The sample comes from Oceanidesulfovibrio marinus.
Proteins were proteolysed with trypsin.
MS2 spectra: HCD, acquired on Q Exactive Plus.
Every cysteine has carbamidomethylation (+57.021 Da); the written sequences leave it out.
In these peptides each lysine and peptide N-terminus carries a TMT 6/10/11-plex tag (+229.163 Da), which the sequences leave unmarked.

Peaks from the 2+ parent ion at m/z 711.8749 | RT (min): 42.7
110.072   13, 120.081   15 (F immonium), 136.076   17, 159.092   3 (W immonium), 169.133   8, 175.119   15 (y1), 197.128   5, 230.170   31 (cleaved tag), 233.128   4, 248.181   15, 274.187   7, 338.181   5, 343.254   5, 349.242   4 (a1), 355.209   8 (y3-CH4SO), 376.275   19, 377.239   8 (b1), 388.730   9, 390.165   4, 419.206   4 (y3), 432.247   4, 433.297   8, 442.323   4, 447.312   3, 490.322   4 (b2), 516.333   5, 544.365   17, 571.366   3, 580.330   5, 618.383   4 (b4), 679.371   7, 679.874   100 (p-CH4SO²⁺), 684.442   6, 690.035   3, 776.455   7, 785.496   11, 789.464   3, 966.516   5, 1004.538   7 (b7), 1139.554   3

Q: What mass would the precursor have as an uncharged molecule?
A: From (m/z − 1.00728) × 2 we get 1421.735 Da.

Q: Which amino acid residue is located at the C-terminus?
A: R = arginine.

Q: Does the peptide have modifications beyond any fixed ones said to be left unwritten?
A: Yes. Modification(s): oxidation on M9.

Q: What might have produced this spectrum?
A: FIGAWAEPM(+15.99)R
Match probability: 0.99
Lower-ranked matches: none in contention

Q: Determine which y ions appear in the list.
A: y1 and y3.

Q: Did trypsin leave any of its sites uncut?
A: It has none.